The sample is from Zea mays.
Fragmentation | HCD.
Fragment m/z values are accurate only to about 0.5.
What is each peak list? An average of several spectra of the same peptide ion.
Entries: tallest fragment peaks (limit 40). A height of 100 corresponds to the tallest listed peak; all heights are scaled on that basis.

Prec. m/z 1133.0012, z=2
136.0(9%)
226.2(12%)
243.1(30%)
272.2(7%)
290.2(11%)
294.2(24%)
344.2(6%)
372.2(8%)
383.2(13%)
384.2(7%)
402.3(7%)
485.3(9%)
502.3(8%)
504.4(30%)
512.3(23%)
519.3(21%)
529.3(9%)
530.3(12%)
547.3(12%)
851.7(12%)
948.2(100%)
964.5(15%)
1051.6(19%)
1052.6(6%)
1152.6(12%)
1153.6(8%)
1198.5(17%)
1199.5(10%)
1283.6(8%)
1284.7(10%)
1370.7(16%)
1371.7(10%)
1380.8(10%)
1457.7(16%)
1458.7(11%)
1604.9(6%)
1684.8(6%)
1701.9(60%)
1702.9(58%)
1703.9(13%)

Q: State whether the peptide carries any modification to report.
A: Yes, the following: carbamidomethylation on C13.

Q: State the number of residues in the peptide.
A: It contains 20 residues.

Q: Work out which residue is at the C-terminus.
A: K, lysine.

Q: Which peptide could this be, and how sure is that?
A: GTNQYPFSSMTSC[Carbamidomethyl]GNEPIFK
Match confidence: 0.99

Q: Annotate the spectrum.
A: y(2) = 294.2 | y(4) = 504.4 | y(9) = 1051.6 | y(10) = 1152.6 | y(12) = 1370.7 | y(13) = 1457.7 | y(14) = 1604.9 | y(15) = 1701.9 | y(15)++ = 851.7 | y(15)-NH3 = 1684.8 | b(4)-H2O = 383.2 | b(5)-NH3 = 547.3 | b(12)-NH3 = 1284.7 | y(8) or b(9)-H2O = 964.5 | immonium Y = 136.0 | y(9) isotope = 1052.6 | y(10) isotope = 1153.6 | y(12) isotope = 1371.7 | y(13) isotope = 1458.7 | y(15) isotope = 1702.9

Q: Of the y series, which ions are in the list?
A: y2, y4, y9, y10, y12, y13, y14 and y15.

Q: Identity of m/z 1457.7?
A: You are looking at y(13) at m/z 1457.7, which corresponds to the last 13 residues (SSMTSCGNEPIFK), charge 1+.